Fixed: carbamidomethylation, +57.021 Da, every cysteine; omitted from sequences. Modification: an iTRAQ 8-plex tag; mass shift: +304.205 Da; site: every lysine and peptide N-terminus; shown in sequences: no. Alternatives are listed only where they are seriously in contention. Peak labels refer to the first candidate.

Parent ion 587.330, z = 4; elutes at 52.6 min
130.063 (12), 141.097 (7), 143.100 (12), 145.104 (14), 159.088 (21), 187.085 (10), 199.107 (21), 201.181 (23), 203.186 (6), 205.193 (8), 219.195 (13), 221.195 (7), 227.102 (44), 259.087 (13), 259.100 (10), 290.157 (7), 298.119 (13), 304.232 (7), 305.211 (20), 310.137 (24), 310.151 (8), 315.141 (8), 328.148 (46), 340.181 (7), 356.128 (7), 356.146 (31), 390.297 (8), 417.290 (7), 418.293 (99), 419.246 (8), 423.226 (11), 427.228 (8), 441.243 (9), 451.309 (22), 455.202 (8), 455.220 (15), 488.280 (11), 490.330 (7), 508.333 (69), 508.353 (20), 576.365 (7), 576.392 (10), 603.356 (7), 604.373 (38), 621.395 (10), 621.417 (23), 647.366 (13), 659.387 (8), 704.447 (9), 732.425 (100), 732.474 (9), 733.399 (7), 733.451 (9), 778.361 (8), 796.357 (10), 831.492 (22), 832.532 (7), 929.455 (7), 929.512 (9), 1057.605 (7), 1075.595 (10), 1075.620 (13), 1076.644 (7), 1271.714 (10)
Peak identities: 451.31 -> y1 +K; 508.33 -> y2 +G; 621.42 -> y3 +L; 1075.62 -> y7; 418.29 -> b1 +L; 604.37 -> b2 +W; 732.43 -> b3 +Q; 831.49 -> b4 +V; 1057.61 -> b6 +PE; 1271.71 -> b8 +TL; 390.30 -> a1; 576.37 -> a2; 310.14 -> int. PET-H2O; 328.15 -> int. PET; 340.18 -> int. LPE; 159.09 -> Imm-W; 305.21 -> whole tag
Candidate: LWQVPETLPEEVLGK 0.99
Modified residues: only the fixed ones | Elemental formula: C95[13C]14H176N24[15N]2O30 | Calculated monoisotopic mass: 2345.3456 Da | Intensity explained: 51% | Bond coverage: 9 of 14 | From protein: NAD(P)H dehydrogenase (quinone) (Ahy_A02g005799, A0A445DRP4) | Location: 38-52 | Species: Arachis hypogaea | Stretches of unproven order: P5-E6, T7-L8, P9-V12

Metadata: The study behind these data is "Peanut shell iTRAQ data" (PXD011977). organism=Arachis hypogaea. Experimental condition: run type: fraction series; material: shell; extract: high-pH reversed-phase peptide fraction; itraq channels: mixed treatment conditions. Enzyme: trypsin. Measurements were performed with TripleTOF 5600 as the instrument.